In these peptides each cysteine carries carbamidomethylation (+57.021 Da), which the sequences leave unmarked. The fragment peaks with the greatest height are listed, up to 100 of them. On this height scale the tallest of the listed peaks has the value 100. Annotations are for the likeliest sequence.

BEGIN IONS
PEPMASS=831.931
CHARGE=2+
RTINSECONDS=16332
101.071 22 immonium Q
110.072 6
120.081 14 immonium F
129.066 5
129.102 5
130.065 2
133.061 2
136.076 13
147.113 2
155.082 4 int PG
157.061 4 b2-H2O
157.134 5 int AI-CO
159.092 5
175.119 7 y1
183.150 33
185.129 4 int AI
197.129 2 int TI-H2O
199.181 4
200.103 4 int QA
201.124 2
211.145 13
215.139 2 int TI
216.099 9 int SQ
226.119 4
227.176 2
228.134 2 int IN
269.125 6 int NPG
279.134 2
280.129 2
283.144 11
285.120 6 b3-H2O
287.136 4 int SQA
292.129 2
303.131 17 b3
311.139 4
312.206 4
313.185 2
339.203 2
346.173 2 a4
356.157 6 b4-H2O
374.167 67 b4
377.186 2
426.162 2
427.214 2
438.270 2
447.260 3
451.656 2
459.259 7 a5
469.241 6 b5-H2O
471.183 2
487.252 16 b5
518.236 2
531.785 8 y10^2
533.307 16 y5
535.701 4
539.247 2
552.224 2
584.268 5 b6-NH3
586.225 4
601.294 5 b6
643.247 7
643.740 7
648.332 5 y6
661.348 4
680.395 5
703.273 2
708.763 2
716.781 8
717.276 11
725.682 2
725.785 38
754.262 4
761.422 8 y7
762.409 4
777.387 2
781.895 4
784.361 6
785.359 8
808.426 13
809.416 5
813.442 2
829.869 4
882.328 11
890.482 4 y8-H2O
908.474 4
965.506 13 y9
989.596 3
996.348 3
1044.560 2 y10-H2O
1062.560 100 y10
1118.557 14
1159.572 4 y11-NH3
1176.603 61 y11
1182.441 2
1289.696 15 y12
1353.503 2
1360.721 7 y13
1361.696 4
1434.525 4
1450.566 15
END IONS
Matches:
- SSQAINPGFLDSGTIR	99%
Modifications: none
Matched intensity: 57%
Cleavages seen: 9 of 15
Protein: Tyrosine-protein kinase Fgr (FGR, P09769)
Residues: 57-72
Taxon: Homo sapiens

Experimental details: Sample from Homo sapiens. Fragmented using HCD.